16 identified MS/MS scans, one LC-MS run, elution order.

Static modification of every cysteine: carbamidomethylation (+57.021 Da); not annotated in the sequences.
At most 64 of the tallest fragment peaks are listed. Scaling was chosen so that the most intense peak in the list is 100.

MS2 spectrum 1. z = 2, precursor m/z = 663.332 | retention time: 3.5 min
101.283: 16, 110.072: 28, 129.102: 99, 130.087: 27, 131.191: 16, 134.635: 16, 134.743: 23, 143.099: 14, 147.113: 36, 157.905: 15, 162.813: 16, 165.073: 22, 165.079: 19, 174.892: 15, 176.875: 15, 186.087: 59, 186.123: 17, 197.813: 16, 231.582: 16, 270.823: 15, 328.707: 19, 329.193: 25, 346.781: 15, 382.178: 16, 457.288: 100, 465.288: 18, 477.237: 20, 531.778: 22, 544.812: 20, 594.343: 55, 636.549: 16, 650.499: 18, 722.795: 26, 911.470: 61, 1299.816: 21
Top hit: GQTQSTEHPGRK (prob. 90%)
Modified residues: none
Cleavages seen: 5 of 11
Protein's organism: Mus musculus
Assignments: 457.29 = y4 | 129.10 = y1-H2O | 911.47 = y8 | 186.09 = b2 | 594.34 = y5 | 147.11 = y1 | 110.07 = imm H | 130.09 = y1-NH3

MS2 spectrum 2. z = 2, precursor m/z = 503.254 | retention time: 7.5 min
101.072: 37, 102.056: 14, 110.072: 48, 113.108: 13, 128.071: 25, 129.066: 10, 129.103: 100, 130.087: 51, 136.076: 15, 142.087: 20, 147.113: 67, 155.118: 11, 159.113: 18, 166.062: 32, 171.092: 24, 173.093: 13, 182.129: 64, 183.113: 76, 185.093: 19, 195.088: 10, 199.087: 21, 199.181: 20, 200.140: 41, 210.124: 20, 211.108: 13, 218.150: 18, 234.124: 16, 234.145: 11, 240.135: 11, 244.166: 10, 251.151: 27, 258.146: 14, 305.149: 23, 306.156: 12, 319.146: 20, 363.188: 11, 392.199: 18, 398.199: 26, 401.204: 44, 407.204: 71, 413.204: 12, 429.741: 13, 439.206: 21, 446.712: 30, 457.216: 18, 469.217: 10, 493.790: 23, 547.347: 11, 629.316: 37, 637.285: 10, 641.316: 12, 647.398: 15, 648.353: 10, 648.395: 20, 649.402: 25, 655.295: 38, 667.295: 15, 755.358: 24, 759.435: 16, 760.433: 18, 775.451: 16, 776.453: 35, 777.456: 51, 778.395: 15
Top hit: IHGAYTSEK (prob. 99%)
Modified residues: none
Cleavages seen: 4 of 8
Protein's organism: Mus musculus
Assignments: 129.10 = y1-H2O | 147.11 = y1 | 130.09 = y1-NH3 | 110.07 = imm H | 446.71 = y8 2+ | 251.15 = b2 | 755.36 = y7 | 305.15 = y5-H2O 2+ | 136.08 = imm Y | 102.06 = imm E | 258.15 = y2-H2O | 363.19 = y3

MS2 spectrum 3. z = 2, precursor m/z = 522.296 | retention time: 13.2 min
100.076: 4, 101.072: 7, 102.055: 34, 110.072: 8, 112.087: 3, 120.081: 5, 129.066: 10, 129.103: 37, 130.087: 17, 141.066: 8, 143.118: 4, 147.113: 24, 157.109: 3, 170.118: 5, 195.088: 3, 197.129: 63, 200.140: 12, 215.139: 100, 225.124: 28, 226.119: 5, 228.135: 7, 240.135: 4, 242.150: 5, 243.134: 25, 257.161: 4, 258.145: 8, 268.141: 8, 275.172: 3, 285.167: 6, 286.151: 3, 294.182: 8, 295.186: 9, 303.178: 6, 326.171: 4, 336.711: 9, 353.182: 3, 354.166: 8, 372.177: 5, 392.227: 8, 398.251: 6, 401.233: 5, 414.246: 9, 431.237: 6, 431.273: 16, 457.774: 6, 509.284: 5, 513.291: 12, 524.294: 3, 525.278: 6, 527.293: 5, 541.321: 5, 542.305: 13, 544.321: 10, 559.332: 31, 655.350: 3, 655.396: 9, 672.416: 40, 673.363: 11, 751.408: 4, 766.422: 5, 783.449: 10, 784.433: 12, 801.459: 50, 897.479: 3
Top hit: ELELQRQK (prob. 99%)
Modified residues: none
Cleavages seen: 7 of 7
Protein's organism: Mus musculus
Assignments: 215.14 = a2 | 801.46 = y6 | 672.42 = y5 | 129.10 = y1-H2O | 102.06 = a1 | 559.33 = y4 | 225.12 = b2-H2O | 243.13 = b2 | 147.11 = y1 | 130.09 = y1-NH3 | 431.27 = y3 | 542.31 = y4-NH3 | 513.29 = prec-H2O 2+ | 784.43 = y6-NH3 | 783.45 = y6-H2O | 336.71 = y5 2+ | 414.25 = y3-NH3 | 258.15 = y2-NH3 | 392.23 = y6-H2O 2+ | 354.17 = b3-H2O | 101.07 = imm Q | 285.17 = internal-QR | 457.77 = y7 2+ | 398.25 = internal-LQR | 401.23 = y6 2+ | 527.29 = internal-ELQR | 541.32 = y4-H2O | 242.15 = internal-LQ | 372.18 = b3 | 751.41 = b6-H2O | 257.16 = y2-H2O | 112.09 = imm R-NH3 | 897.48 = b7 | 275.17 = y2

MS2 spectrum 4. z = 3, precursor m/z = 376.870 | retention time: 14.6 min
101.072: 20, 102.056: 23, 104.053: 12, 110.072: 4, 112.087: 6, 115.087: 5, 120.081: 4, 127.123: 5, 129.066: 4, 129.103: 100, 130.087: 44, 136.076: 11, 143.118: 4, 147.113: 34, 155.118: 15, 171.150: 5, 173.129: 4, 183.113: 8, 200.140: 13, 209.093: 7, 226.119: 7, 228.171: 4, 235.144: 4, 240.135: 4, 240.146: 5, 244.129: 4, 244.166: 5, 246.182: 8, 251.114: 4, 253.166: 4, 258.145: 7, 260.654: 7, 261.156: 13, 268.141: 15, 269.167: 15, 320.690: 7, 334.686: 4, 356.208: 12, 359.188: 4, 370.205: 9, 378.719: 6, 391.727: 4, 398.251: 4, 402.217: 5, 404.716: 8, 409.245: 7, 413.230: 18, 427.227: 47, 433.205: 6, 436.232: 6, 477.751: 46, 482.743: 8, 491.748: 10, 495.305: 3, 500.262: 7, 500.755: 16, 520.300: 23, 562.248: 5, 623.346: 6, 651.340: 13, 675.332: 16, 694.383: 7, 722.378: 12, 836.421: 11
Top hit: [Gln->pyro-Glu]-QRIRMANEK (prob. 99%)
Modified residues: cyclisation to pyroglutamate on the N-terminus
Cleavages seen: 6 of 8
Assignments: 129.10 = y1-H2O | 427.23 = b7 2+ | 130.09 = y1-NH3 | 147.11 = y1 | 520.30 = b4-NH3 | 102.06 = imm E | 101.07 = imm Q | 269.17 = b4 2+ | 268.14 = b2 | 651.34 = b5-NH3 | 104.05 = imm M | 722.38 = b6-NH3 | 836.42 = b7-NH3 | 491.75 = b8 2+ | 370.21 = b6 2+ | 482.74 = b8-H2O 2+ | 260.65 = b4-NH3 2+ | 258.15 = y2-H2O | 112.09 = imm R-NH3 | 240.15 = a2 | 251.11 = b2-NH3 | 334.69 = b5 2+ | 359.19 = internal-RMA

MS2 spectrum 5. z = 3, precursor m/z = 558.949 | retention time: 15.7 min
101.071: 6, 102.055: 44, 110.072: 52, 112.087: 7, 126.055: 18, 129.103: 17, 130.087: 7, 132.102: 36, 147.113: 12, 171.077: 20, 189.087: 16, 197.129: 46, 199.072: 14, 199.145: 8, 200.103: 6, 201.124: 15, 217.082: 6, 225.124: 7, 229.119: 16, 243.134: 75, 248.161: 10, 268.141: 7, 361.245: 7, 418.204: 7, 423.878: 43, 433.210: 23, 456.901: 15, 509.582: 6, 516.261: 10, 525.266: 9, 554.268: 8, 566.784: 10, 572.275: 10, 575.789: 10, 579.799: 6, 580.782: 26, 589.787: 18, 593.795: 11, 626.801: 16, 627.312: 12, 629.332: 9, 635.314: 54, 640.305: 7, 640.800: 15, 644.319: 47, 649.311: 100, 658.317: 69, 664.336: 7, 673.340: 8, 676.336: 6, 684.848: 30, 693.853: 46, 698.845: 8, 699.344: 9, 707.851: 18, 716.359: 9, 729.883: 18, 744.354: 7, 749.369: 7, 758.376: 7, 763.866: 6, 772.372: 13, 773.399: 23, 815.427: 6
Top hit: ESAQRPSHREHVEL (prob. 99%)
Modified residues: none
Cleavages seen: 8 of 13
Protein's organism: Mus musculus
Assignments: 649.31 = b11-H2O 2+ | 243.13 = y2-H2O | 658.32 = b11 2+ | 110.07 = imm H | 102.06 = a1 | 132.10 = y1 | 580.78 = b10-H2O 2+ | 773.40 = y13 2+ | 729.88 = y12 2+ | 589.79 = b10 2+ | 707.85 = b12 2+ | 189.09 = a2 | 229.12 = internal-VE | 201.12 = internal-VE-CO | 199.07 = b2-H2O | 772.37 = b13 2+ | 516.26 = b9-H2O 2+ | 572.28 = b5 | 699.34 = b12-NH3 2+ | 525.27 = b9 2+ | 698.85 = b12-H2O 2+ | 554.27 = b5-H2O | 112.09 = imm R-NH3 | 744.35 = internal-PSHREH | 101.07 = imm Q | 200.10 = internal-AQ | 217.08 = b2 | 763.87 = b13-NH3 2+

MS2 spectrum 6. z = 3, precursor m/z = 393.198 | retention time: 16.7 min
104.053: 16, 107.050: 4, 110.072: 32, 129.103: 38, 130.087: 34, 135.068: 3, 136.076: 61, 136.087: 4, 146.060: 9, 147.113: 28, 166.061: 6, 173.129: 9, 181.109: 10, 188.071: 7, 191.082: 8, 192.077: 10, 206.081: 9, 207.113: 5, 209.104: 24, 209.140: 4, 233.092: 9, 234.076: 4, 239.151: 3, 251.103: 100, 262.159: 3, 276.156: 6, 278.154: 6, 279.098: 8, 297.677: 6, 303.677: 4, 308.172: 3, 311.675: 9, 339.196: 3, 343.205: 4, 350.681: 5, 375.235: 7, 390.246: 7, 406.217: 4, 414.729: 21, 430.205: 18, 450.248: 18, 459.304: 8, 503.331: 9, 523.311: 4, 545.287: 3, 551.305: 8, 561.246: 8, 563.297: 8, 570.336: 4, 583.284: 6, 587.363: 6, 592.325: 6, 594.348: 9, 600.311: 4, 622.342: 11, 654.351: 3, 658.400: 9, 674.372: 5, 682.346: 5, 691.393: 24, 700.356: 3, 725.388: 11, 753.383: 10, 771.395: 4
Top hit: DYAHVRSAMK (prob. 99%)
Modified residues: none
Cleavages seen: 6 of 9
Protein's organism: Mus musculus
Assignments: 251.10 = a2 | 136.08 = imm Y | 129.10 = y1-H2O | 130.09 = y1-NH3 | 110.07 = imm H | 147.11 = y1 | 209.10 = internal-AH | 691.39 = y6 | 414.73 = y7 2+ | 450.25 = y8 2+ | 104.05 = imm M | 181.11 = internal-AH-CO | 279.10 = b2 | 592.33 = y5 | 278.15 = y2 | 674.37 = y6-NH3 | 406.22 = y7-NH3 2+ | 308.17 = internal-AHV

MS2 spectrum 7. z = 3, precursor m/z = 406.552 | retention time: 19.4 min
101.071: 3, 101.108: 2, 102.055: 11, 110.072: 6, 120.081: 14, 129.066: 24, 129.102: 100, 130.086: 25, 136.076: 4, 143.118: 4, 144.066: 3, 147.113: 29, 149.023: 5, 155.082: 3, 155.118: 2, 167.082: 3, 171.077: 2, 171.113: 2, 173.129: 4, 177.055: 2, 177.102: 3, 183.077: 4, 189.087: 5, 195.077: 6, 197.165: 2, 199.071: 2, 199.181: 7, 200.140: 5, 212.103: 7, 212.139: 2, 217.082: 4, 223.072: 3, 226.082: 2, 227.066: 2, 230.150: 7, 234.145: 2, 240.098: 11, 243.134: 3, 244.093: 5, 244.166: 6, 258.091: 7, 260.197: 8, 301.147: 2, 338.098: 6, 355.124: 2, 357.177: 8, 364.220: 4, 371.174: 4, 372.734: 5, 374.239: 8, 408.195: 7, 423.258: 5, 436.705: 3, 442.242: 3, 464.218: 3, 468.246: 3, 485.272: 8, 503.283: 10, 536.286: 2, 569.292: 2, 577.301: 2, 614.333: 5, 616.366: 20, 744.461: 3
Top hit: EQDTKIENLK (prob. 99%)
Modified residues: none
Cleavages seen: 7 of 9
Protein's organism: Mus musculus
Assignments: 129.10 = y1-H2O | 147.11 = y1 | 130.09 = y1-NH3 | 616.37 = y5 | 240.10 = b2-H2O | 102.06 = a1 | 503.28 = y4 | 357.18 = internal-IEN | 374.24 = y3 | 485.27 = y4-H2O | 260.20 = y2 | 372.73 = y6 2+ | 423.26 = y7 2+ | 364.22 = y6-NH3 2+ | 744.46 = y6 | 101.07 = imm Q | 536.29 = y9-NH3 2+ | 355.12 = b3-H2O | 101.11 = imm K

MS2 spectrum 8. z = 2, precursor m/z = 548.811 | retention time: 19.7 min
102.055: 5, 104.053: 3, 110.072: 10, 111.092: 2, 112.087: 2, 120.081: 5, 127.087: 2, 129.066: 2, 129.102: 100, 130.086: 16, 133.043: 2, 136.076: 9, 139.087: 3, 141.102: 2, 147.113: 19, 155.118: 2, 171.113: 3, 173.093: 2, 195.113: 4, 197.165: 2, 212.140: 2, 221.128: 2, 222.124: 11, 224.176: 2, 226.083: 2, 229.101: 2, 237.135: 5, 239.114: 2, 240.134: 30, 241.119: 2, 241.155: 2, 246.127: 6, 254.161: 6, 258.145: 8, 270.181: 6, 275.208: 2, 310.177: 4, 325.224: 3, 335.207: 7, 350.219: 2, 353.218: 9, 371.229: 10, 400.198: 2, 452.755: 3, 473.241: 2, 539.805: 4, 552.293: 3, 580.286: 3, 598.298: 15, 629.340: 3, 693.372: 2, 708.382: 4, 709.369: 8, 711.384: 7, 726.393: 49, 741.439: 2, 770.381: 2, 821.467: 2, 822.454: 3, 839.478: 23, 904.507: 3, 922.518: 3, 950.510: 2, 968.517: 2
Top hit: EKLPRYYK (prob. 99%)
Modified residues: none
Cleavages seen: 6 of 7
Protein's organism: Mus musculus
Assignments: 129.10 = y1-H2O | 726.39 = y5 | 240.13 = b2-H2O | 839.48 = y6 | 147.11 = y1 | 130.09 = y1-NH3 | 371.23 = b3 | 353.22 = b3-H2O | 136.08 = imm Y | 709.37 = y5-NH3 | 258.15 = b2 | 254.16 = internal-PR | 102.06 = a1 | 310.18 = y2 | 539.81 = prec-H2O 2+ | 922.52 = a7 | 580.29 = internal-PRYY | 629.34 = y4 | 822.45 = y6-NH3 | 473.24 = y3 | 241.12 = b2-NH3 | 950.51 = b7 | 112.09 = imm R-NH3

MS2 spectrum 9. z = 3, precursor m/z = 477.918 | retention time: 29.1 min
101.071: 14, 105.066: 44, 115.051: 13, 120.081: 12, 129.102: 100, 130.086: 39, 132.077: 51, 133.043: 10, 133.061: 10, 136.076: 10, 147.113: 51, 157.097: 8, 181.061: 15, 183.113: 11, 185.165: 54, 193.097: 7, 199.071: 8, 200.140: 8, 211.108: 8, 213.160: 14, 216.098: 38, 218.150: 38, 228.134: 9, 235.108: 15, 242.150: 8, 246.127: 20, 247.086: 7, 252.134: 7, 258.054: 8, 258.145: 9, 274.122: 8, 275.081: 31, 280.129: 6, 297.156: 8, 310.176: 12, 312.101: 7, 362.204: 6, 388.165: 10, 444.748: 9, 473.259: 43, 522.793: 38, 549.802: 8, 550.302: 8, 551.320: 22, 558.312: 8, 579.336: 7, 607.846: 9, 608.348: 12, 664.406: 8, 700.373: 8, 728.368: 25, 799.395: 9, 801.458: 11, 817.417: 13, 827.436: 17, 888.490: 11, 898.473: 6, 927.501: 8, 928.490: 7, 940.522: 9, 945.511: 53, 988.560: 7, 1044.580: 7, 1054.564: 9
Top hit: NCLVGSGQRIEAK (prob. 99%)
Modified residues: only the fixed ones
Cleavages seen: 7 of 12
Protein's organism: Mus musculus
Assignments: 129.10 = y1-H2O | 945.51 = y9 | 147.11 = y1 | 473.26 = y9 2+ | 130.09 = y1-NH3 | 218.15 = y2 | 522.79 = y10 2+ | 275.08 = b2 | 101.07 = imm Q | 888.49 = y8 | 801.46 = y7 | 133.04 = imm C(cam) | 388.17 = b3 | 444.75 = y8 2+ | 258.05 = b2-NH3 | 927.50 = y9-H2O | 200.14 = y2-H2O | 1044.58 = y10 | 247.09 = a2 | 579.34 = y11 2+ | 928.49 = y9-NH3

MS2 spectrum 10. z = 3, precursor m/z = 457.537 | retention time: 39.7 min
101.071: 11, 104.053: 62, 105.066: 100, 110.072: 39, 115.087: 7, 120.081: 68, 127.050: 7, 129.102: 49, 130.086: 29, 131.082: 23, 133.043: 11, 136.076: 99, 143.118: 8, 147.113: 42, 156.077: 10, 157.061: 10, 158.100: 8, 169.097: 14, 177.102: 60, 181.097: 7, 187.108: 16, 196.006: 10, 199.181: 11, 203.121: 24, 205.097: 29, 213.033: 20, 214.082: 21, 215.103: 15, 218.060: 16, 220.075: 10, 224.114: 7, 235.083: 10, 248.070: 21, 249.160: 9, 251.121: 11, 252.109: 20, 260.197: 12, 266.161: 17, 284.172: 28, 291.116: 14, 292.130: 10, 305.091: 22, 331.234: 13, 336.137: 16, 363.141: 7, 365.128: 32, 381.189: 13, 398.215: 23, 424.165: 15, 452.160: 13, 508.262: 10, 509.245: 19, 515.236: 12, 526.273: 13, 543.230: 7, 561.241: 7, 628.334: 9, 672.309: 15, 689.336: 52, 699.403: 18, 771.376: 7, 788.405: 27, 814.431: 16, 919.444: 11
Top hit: SCGFMVYQNHK (prob. 99%)
Modified residues: only the fixed ones
Cleavages seen: 9 of 10
Protein's organism: Mus musculus
Assignments: 136.08 = imm Y | 120.08 = imm F | 104.05 = imm M | 177.10 = internal-GF-CO | 689.34 = y5 | 129.10 = y1-H2O | 147.11 = y1 | 110.07 = imm H | 365.13 = internal-CGF | 130.09 = y1-NH3 | 205.10 = internal-GF | 284.17 = y2 | 788.41 = y6 | 398.22 = y3 | 305.09 = b3 | 248.07 = b2 | 252.11 = internal-NH | 509.25 = y4-NH3 | 266.16 = y2-H2O | 336.14 = internal-GFM | 218.06 = internal-CG | 424.17 = a4 | 672.31 = y5-NH3 | 381.19 = y3-NH3 | 452.16 = b4 | 526.27 = y4 | 133.04 = imm C(cam) | 919.44 = y7 | 101.07 = imm Q | 292.13 = internal-YQ | 508.26 = y4-H2O | 220.08 = a2 | 224.11 = internal-NH-CO | 543.23 = internal-YQNH | 771.38 = y6-NH3

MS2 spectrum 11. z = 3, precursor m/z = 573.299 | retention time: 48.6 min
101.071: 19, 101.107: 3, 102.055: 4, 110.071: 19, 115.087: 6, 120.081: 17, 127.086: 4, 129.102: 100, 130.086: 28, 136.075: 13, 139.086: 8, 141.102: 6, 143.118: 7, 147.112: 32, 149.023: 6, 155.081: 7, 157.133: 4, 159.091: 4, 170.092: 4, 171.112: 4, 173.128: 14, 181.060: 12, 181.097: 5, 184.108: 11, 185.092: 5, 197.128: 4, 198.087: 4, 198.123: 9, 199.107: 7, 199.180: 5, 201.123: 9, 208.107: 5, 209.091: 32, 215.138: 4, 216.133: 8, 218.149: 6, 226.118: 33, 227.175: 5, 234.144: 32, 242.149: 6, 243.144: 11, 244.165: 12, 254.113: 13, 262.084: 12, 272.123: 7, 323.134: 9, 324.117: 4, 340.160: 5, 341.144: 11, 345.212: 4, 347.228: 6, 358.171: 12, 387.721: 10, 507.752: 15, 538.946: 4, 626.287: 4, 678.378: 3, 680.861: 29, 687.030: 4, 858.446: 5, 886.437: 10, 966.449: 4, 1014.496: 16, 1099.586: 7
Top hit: NKDPGAEDRFIQISK (prob. 90%)
Modified residues: none
Cleavages seen: 5 of 14
Protein's organism: Mus musculus
Assignments: 129.10 = y1-H2O | 226.12 = b2-NH3 | 147.11 = y1 | 234.14 = y2 | 680.86 = y12 2+ | 130.09 = y1-NH3 | 101.07 = imm Q | 120.08 = imm F | 358.17 = b3 | 341.14 = b3-NH3 | 243.14 = b2 | 216.13 = y2-H2O | 347.23 = y3 | 340.16 = b3-H2O | 626.29 = internal-PGAEDR | 102.06 = imm E | 101.11 = imm K

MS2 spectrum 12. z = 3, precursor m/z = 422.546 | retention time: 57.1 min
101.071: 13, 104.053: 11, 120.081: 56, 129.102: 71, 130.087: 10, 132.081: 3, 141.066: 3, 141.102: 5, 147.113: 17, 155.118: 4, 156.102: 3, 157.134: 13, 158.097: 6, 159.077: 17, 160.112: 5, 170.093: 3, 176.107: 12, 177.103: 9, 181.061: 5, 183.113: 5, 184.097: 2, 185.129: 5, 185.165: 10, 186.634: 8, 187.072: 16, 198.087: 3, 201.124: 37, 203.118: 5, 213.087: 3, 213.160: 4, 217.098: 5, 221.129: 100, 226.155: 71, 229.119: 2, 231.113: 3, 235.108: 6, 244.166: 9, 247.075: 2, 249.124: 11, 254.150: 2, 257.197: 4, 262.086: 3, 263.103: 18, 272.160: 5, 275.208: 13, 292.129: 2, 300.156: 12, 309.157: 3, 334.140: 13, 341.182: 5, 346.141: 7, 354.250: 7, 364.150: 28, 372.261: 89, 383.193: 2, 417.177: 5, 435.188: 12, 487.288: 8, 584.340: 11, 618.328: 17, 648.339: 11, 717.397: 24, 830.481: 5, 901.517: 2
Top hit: DLNM[Oxidation]KPGM[Oxidation]SLK (prob. 90%)
Modified residues: oxidation on M4 and oxidation on M8
Cleavages seen: 3 of 10
Protein's organism: Mus musculus
Assignments: 129.10 = y1-H2O | 201.12 = a2 | 147.11 = y1 | 584.34 = y6-CH4SO | 648.34 = y6 | 104.05 = imm M | 130.09 = y1-NH3 | 487.29 = y5-CH4SO | 229.12 = b2

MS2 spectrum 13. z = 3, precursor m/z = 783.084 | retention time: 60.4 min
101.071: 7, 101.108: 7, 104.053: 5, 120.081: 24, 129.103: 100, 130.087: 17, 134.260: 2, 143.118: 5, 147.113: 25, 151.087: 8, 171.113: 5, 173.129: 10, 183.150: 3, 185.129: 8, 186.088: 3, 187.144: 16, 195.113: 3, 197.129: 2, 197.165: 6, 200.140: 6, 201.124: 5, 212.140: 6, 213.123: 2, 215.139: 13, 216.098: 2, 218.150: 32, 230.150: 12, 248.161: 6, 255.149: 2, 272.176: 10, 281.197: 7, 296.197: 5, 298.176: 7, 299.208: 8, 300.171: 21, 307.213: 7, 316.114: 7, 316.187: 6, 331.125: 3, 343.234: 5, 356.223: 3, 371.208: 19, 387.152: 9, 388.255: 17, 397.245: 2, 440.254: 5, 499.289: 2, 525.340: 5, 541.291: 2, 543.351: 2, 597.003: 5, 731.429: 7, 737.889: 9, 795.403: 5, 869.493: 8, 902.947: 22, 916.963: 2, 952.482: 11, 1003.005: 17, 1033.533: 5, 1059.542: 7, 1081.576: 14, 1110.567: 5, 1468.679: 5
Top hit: KTITVSQDEGVRPSTTMQGLAK (prob. 99%)
Modified residues: none
Cleavages seen: 11 of 21
Assignments: 129.10 = y1-H2O | 218.15 = y2 | 147.11 = y1 | 902.95 = y17 2+ | 371.21 = b7-NH3 2+ | 388.26 = y4 | 1003.01 = y19 2+ | 130.09 = y1-NH3 | 187.14 = internal-TI-CO | 215.14 = internal-TI | 230.15 = b2 | 952.48 = y18 2+ | 272.18 = b5 2+ | 737.89 = y14 2+ | 185.13 = internal-LA | 1059.54 = b10 | 298.18 = internal-TIT-H2O | 101.07 = imm Q | 101.11 = a1 | 212.14 = b2-H2O | 316.19 = internal-TIT | 200.14 = y2-H2O | 525.34 = b5-H2O | 1033.53 = y10 | 343.23 = b3 | 104.05 = imm M | 171.11 = internal-GL | 143.12 = internal-GL-CO | 201.12 = y2-NH3 | 795.40 = y15 2+ | 331.13 = internal-SQD | 186.09 = internal-QG | 216.10 = internal-SQ | 213.12 = b2-NH3 | 197.13 = internal-TI-H2O | 543.35 = b5 | 499.29 = y5-NH3

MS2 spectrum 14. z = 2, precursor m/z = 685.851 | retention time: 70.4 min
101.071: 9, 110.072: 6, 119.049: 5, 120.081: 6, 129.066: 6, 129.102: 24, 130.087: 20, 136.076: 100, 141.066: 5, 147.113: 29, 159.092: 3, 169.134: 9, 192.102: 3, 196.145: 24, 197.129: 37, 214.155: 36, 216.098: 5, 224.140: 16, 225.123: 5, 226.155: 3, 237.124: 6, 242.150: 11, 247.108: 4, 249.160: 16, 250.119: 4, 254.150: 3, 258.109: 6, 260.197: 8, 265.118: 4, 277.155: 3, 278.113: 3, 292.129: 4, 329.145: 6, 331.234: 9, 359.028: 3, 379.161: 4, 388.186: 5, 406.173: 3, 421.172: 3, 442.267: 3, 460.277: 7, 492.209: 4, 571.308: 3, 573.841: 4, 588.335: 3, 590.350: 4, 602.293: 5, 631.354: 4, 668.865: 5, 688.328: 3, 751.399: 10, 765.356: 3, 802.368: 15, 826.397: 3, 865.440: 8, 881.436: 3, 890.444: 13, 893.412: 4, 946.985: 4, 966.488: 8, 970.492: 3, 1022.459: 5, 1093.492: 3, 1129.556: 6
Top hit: QLYTNYQEALK (prob. 99%)
Modified residues: none
Cleavages seen: 9 of 10
Protein's organism: Mus musculus
Assignments: 136.08 = imm Y | 214.16 = a2 | 147.11 = y1 | 129.10 = y1-H2O | 130.09 = y1-NH3 | 249.16 = internal-LY-CO | 224.14 = b2-H2O | 242.15 = b2 | 751.40 = y6 | 331.23 = y3 | 101.07 = a1 | 260.20 = y2 | 966.49 = y8 | 865.44 = y7 | 460.28 = y4 | 329.15 = internal-QEA | 258.11 = internal-QE | 237.12 = internal-YT-CO | 1129.56 = y9 | 1022.46 = b8-H2O | 216.10 = internal-TN | 388.19 = b3-NH3 | 225.12 = b2-NH3 | 602.29 = b5-H2O | 292.13 = internal-YQ | 247.11 = internal-YT-H2O | 379.16 = internal-YTN | 492.21 = internal-YQEA | 893.41 = b7-H2O | 265.12 = internal-YT | 250.12 = internal-NY-CO | 406.17 = internal-NYQ | 588.34 = y5 | 765.36 = b6-H2O | 442.27 = y4-H2O | 1093.49 = b9-H2O | 278.11 = internal-NY | 277.16 = internal-LY | 571.31 = y5-NH3 | 421.17 = internal-YQE

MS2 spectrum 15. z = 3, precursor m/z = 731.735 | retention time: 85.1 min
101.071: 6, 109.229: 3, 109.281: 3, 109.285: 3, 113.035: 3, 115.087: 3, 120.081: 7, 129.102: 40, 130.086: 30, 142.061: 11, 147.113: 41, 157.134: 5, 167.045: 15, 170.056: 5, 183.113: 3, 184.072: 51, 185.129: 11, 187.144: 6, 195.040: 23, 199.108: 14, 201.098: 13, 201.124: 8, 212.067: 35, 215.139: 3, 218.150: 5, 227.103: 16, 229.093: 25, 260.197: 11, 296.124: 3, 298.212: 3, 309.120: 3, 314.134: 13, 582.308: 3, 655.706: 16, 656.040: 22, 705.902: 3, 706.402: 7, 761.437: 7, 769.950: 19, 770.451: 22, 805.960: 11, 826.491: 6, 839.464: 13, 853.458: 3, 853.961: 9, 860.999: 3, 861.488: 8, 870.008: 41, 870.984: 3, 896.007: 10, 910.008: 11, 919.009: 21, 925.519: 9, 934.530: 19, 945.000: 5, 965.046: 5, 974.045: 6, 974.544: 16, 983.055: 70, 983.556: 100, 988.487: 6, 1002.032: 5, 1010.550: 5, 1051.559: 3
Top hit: NNPESLPQHFRRGTLSVLK (prob. 90%)
Modified residues: none
Cleavages seen: 7 of 18
Protein's organism: Mus musculus
Assignments: 983.56 = y17 2+ M+1 | 983.06 = y17 2+ | 870.01 = y15 2+ | 147.11 = y1 | 129.10 = y1-H2O | 212.07 = b2-NH3 | 130.09 = y1-NH3 | 229.09 = b2 | 656.04 = y17 3+ M+1 | 770.45 = y13 2+ M+1 | 934.53 = y16 2+ | 769.95 = y13 2+ | 974.54 = y17-NH3 2+ | 227.10 = internal-PE | 655.71 = y17 3+ | 199.11 = internal-PE-CO | 201.10 = a2 | 314.13 = internal-PES | 260.20 = y2 | 925.52 = y16-H2O 2+ | 861.49 = y15-NH3 2+ | 201.12 = internal-SL | 761.44 = y13-NH3 2+ | 120.08 = imm F | 826.49 = y14 2+ | 101.07 = imm Q | 974.05 = y17-H2O 2+ | 183.11 = internal-SL-H2O | 296.12 = internal-PES-H2O | 309.12 = b3-NH3 | 215.14 = y4-NH3 2+ | 861.00 = y15-H2O 2+

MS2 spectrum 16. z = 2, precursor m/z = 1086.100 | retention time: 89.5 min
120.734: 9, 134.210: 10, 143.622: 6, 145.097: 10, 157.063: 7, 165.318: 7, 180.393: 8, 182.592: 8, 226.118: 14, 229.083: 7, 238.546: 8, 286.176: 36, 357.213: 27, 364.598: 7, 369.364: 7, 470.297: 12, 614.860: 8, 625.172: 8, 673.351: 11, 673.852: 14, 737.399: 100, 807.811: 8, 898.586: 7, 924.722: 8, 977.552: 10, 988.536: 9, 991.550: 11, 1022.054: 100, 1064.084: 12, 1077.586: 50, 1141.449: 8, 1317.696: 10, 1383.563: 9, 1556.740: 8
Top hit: TALALLDRPNEYAARQLQK (prob. 90%)
Modified residues: none
Cleavages seen: 6 of 18
Protein's organism: Mus musculus
Assignments: 737.40 = y12 2+ | 1077.59 = prec-NH3 2+ | 286.18 = b3 | 357.21 = b4 | 470.30 = b5 | 991.55 = y17-NH3 2+ | 145.10 = a2 | 977.55 = y8 | 1317.70 = y11

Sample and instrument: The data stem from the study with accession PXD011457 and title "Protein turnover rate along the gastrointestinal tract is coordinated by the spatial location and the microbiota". The sample analysed here came from Mus musculus. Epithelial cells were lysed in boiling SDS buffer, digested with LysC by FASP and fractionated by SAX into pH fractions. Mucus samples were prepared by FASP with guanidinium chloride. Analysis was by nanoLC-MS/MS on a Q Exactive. The sample: fraction: SAX fraction pH 11. Fragmentation was carried out by HCD.